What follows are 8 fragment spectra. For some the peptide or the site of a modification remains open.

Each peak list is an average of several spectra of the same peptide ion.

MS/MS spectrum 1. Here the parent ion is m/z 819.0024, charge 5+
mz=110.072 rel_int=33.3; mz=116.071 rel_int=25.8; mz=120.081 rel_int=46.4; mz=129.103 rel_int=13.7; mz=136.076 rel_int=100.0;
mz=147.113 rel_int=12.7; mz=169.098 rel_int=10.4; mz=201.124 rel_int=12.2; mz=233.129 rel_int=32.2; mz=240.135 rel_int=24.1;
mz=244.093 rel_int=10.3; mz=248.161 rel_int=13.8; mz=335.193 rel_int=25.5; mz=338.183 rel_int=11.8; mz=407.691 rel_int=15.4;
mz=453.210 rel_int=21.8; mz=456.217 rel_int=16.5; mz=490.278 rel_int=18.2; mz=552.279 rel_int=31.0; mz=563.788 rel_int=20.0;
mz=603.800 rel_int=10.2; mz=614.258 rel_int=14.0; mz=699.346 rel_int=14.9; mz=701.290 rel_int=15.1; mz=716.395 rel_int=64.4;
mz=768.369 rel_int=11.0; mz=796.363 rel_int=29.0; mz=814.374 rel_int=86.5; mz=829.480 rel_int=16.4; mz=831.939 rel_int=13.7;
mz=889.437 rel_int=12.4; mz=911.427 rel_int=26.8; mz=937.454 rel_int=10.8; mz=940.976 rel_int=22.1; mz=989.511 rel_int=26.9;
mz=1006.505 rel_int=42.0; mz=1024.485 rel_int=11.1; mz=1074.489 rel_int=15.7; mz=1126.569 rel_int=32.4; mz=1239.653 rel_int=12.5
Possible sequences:
1) ISHDVFDPYPAALHGQFDSISMFYLLHC[+57.0215]LPGNISTK (0.99)
Modified residues: carbamidomethylation on C28
Fragment annotation: 147.113 is y1; 248.161 is y2; 335.193 is y3; 716.395 is y7; 829.480 is y8; 989.511 is y9; 1126.569 is y10; 563.788 is y10²⁺; 1239.653 is y11; 831.939 is y14²⁺; 940.976 is y16²⁺; 1006.505 is y27³⁺; 201.124 is b2; 338.183 is b3; 453.210 is b4; 552.279 is b5; 699.346 is b6; 814.374 is b7; 407.691 is b7²⁺; 911.427 is b8; 456.217 is b8²⁺; 1074.489 is b9; 129.103 is y1-H2O; 116.071 is y2-NH3²⁺; 796.363 is b7-H2O; 169.098 is int PA; 240.135 is int PAA; 490.278 is int PAALH; 110.072 is H immonium; 120.081 is F immonium; 136.076 is Y immonium

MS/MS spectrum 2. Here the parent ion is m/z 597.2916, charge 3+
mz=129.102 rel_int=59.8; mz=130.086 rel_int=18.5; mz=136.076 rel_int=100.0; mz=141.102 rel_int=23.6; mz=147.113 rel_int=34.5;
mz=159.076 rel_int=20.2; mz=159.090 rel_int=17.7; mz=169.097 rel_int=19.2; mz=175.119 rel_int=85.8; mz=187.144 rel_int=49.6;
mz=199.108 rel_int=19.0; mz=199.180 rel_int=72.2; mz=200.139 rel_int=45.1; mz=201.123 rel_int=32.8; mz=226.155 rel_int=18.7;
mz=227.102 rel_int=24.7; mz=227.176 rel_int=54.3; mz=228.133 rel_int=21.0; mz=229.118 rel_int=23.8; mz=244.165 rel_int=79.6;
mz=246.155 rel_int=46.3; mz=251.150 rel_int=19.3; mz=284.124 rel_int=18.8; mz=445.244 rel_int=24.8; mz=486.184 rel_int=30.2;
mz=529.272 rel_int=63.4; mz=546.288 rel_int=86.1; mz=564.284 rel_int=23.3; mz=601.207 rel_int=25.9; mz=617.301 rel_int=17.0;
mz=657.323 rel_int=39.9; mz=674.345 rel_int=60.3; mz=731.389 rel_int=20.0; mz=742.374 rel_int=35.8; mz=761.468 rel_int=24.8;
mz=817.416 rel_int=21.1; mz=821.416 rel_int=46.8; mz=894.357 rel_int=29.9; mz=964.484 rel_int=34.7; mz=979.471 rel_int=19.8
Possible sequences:
1) IIAPEGSDN[+0.9840]AFQTSNPK (0.90)
Modified residues: deamidation on N9; Source protein: Glutamate synthase [NADPH] small chain (gltD, P09832)
Fragment annotation: 147.113 is y1; 244.165 is y2; 445.244 is y4; 546.288 is y5; 674.345 is y6; 821.416 is y7; 227.176 is b2; 129.102 is y1-H2O; 130.086 is y1-NH3; 226.155 is y2-H2O; 657.323 is y6-NH3; 199.180 is a2; 284.124 is int PEG; 486.184 is int PEGSD; 601.207 is int PEGSDN[+0.9840]

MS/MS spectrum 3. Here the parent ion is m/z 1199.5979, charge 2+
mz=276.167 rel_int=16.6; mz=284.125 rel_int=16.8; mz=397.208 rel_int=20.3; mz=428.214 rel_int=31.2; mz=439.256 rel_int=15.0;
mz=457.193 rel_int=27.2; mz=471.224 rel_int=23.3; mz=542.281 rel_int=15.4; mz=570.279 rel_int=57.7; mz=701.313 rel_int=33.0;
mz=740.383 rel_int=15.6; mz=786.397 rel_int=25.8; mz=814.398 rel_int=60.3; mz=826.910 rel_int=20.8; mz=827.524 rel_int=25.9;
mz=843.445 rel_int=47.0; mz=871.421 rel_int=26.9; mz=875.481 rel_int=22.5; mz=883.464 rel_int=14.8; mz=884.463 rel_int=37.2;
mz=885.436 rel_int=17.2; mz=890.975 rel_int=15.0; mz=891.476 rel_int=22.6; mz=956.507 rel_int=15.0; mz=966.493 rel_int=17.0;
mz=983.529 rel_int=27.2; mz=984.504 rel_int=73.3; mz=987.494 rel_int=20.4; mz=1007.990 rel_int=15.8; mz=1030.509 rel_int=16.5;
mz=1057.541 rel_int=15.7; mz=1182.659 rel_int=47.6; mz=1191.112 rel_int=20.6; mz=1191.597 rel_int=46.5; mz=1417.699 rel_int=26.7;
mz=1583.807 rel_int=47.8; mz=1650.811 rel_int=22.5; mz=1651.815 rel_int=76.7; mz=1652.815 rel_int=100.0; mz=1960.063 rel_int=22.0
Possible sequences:
1) IATVTNFPHGN[+0.9840]DDIEIALAETR (0.60)
Fragment annotation: 276.167 is y2; 1417.699 is y13; 1651.815 is y15; 884.463 is y8-H2O; 885.436 is y8-NH3; 1191.112 is prec-NH3²⁺; 1191.597 is prec-NH3²⁺ 13C; 1652.815 is y15 13C

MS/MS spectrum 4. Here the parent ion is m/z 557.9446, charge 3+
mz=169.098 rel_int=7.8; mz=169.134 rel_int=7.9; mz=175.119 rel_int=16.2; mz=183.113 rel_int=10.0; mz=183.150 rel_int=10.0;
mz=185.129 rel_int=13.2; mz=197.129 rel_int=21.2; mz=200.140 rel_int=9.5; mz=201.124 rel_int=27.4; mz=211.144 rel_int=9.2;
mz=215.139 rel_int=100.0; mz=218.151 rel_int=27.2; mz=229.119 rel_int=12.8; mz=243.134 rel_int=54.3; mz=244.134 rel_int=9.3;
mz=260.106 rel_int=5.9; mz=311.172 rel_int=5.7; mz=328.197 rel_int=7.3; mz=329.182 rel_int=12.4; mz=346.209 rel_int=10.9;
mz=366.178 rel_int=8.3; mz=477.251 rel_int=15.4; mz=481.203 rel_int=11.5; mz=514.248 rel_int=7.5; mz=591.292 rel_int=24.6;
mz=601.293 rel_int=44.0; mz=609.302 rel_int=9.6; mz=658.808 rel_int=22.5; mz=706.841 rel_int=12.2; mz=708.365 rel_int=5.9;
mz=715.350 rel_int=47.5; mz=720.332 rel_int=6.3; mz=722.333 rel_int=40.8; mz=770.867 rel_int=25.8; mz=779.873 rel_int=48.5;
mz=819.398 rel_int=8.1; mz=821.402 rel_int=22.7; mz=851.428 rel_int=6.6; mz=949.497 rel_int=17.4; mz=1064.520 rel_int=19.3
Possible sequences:
1) IELDHDKVMNMQAK (0.99)
Modified residues: none; Source protein: Large ribosomal subunit protein bL25 (rplY, P68919)
Fragment annotation: 218.151 is y2; 346.209 is y3; 477.251 is y4; 591.292 is y5; 722.333 is y6; 821.402 is y7; 949.497 is y8; 1064.520 is y9; 601.293 is y10²⁺; 658.808 is y11²⁺; 715.350 is y12²⁺; 779.873 is y13²⁺; 243.134 is b2; 851.428 is b7; 200.140 is y2-H2O; 201.124 is y2-NH3; 328.197 is y3-H2O; 329.182 is y3-NH3; 706.841 is y12-NH3²⁺; 770.867 is y13-H2O²⁺; 215.139 is a2; 229.119 is int LD; 260.106 is int MQ; 366.178 is int LDH; 481.203 is int LDHD; 244.134 is b2 13C

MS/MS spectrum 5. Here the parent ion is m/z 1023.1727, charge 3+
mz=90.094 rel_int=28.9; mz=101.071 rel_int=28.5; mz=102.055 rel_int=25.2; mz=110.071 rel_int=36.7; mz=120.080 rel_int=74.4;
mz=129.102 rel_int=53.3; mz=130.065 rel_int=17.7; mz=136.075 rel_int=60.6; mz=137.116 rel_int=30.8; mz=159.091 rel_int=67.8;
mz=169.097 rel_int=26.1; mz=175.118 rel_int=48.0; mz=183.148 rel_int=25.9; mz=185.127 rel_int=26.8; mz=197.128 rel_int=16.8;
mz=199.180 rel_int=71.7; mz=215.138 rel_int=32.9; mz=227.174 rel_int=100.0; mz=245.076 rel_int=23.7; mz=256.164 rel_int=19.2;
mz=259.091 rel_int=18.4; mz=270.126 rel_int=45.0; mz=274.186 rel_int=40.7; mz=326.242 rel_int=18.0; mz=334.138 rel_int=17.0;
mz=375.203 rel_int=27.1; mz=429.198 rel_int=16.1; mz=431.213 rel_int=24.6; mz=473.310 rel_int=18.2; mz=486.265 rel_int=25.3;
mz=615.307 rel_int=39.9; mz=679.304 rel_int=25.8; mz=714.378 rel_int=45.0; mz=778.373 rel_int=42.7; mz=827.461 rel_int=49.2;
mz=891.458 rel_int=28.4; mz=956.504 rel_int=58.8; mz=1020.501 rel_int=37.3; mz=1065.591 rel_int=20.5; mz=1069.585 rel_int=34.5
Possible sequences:
1) IIVFLNKC[+57.0215]DMVDDEELLELVEM[+15.9949]EVR (0.90)
Modified residues: carbamidomethylation on C8 and oxidation on M22
Fragment annotation: 175.118 is y1; 274.186 is y2; 679.304 is y5; 778.373 is y6; 891.458 is y7; 1020.501 is y8; 227.174 is b2; 326.242 is b3; 473.310 is b4; 486.265 is y4-CH4SO; 615.307 is y5-CH4SO; 714.378 is y6-CH4SO; 827.461 is y7-CH4SO; 956.504 is y8-CH4SO; 1069.585 is y9-CH4SO; 199.180 is a2; 375.203 is int FLN; 102.055 is E immonium; 120.080 is F immonium

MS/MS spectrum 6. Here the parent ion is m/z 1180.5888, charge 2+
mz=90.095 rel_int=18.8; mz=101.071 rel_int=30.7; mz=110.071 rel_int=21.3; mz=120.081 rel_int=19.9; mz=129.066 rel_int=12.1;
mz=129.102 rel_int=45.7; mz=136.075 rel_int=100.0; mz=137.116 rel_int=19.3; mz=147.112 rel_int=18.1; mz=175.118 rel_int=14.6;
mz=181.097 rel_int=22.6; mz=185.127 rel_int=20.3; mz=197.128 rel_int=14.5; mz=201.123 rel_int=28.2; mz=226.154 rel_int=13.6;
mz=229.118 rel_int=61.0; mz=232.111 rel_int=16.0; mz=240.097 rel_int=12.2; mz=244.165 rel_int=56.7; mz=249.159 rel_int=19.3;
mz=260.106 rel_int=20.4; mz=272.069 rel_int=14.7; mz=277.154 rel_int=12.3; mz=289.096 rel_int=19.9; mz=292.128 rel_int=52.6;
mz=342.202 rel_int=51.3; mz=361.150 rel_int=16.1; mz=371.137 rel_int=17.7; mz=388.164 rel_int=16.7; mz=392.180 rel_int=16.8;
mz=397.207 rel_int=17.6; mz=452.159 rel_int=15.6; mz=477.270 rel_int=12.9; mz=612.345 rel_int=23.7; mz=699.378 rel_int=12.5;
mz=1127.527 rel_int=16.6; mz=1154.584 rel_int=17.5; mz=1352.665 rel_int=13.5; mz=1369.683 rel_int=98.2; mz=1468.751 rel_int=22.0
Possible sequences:
1) IDLYQC[+57.0215]VVPTTWNASPRDPK (0.90)
Modified residues: carbamidomethylation on C6; Source protein: Hydrogenase-1 large chain (hyaB, P0ACD8)
Fragment annotation: 147.112 is y1; 244.165 is y2; 612.345 is y5; 699.378 is y6; 1369.683 is y12; 1468.751 is y13; 229.118 is b2; 342.202 is b3; 129.102 is y1-H2O; 226.154 is y2-H2O; 1352.665 is y12-NH3; 201.123 is a2; 197.128 is int VP; 232.111 is int C[+57.0215]V-CO; 249.159 is int LY-CO; 260.106 is int C[+57.0215]V; 277.154 is int LY; 289.096 is int QC[+57.0215]; 292.128 is int YQ; 388.164 is int QC[+57.0215]V; 392.180 is int DLY; 452.159 is int YQC[+57.0215]; 101.071 is Q immonium; 136.075 is Y immonium

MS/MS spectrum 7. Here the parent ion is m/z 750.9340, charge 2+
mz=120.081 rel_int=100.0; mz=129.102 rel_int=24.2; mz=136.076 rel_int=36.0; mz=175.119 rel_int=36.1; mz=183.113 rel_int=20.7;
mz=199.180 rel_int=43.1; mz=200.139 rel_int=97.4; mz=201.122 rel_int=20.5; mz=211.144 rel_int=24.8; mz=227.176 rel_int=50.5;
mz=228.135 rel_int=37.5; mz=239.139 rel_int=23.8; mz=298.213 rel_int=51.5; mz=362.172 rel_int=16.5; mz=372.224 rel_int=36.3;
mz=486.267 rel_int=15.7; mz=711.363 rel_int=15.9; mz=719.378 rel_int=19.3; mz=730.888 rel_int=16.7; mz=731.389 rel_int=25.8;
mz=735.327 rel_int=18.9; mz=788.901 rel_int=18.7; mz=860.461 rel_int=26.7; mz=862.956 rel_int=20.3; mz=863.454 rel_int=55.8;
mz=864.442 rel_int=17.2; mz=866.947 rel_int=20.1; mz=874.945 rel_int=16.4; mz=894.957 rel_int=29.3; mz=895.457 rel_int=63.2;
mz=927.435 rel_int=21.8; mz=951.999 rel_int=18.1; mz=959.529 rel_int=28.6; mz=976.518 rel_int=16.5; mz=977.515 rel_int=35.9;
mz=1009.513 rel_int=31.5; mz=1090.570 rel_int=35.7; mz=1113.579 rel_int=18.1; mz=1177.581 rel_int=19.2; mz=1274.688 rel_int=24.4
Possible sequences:
1) ILAIMVNLFNPQK (0.99)
Modified residues: none; Source protein: DNA-binding transcriptional repressor Mlc (mlc, P50456)
Fragment annotation: 372.224 is y3; 486.267 is y4; 860.461 is y7; 959.529 is y8; 1090.570 is y9; 1274.688 is y11; 227.176 is b2; 298.213 is b3; 129.102 is y1-H2O; 199.180 is a2; 120.081 is F immonium

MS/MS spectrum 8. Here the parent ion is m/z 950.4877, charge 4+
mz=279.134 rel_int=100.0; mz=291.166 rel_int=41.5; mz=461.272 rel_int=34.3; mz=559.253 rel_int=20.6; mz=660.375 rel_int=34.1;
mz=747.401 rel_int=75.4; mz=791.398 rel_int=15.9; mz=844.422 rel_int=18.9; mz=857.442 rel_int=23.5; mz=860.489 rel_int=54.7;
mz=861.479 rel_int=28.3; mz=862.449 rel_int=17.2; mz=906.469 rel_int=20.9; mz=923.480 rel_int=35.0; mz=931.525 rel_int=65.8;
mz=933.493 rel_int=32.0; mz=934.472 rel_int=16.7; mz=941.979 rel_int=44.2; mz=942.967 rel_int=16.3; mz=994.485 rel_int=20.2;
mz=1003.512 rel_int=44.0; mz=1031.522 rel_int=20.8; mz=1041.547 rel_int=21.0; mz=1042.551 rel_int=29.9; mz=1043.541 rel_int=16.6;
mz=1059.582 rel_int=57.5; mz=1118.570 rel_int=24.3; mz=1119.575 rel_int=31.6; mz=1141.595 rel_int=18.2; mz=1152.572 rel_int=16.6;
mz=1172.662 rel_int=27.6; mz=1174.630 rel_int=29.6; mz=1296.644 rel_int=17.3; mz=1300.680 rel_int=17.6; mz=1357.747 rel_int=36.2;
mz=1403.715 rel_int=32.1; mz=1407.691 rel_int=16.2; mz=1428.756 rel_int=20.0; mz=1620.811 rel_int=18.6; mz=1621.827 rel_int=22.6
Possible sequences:
1) IMENALTANNNKIDAVVASNDATAGGAIQALSAQGLSGK (0.90)
Modified residues: none; Source protein: D-xylose-binding periplasmic protein (xylF, P37387)
Fragment annotation: 291.166 is y3; 461.272 is y5; 660.375 is y7; 747.401 is y8; 860.489 is y9; 931.525 is y10; 1059.582 is y11; 1172.662 is y12; 1357.747 is y15; 1428.756 is y16; 994.485 is y22²⁺; 1620.811 is y34²⁺; 559.253 is b5; 844.422 is b8; 906.469 is b17²⁺; 941.979 is b18²⁺; 1042.551 is b20²⁺; 1041.547 is y11-H2O; 1296.644 is b12-H2O; 933.493 is b18-NH3²⁺; 861.479 is y9 13C

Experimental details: Taxonomy: Escherichia coli. Ion dissociation was performed by HCD.